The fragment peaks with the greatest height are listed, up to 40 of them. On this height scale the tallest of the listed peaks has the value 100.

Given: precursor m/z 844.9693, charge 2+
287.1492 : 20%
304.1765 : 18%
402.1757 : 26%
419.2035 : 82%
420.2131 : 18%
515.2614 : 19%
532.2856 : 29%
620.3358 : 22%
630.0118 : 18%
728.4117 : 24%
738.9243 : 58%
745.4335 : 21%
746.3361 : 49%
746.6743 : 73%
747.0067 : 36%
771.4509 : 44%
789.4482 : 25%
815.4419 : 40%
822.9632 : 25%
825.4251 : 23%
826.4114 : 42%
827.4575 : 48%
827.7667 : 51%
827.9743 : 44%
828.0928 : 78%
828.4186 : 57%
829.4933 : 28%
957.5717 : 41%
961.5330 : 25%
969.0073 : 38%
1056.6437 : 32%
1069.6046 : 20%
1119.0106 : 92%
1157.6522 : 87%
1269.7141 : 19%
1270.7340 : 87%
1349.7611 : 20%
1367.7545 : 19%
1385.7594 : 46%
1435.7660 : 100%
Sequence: FRDLPVDLLTVSSAR
ID confidence: 99%
PTMs: none
Backbone bonds with an ion: 6 of 14
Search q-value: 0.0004
Neutral mass: 1687.924 Da
What each peak is: b2-NH3 287.15, b2 304.18, b3-NH3 402.18, b3 419.20, y4 420.21, b4-NH3 515.26, b4 532.29, y6 620.34, b6 728.41, b7-H2O 825.43, b7-NH3 826.41, y9 961.53, b9 1069.60, y11 1157.65, b11 1269.71, y12 1270.73, y13-H2O 1367.75, y13 1385.76

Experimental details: Sample details: organism: acid mine drainage microbial community; material: biofilm; time: time point 0; setting: laboratory bioreactor, 40 °C, aerobic. Proteolysis: trypsin. Acquired on LTQ Orbitrap Velos with CID.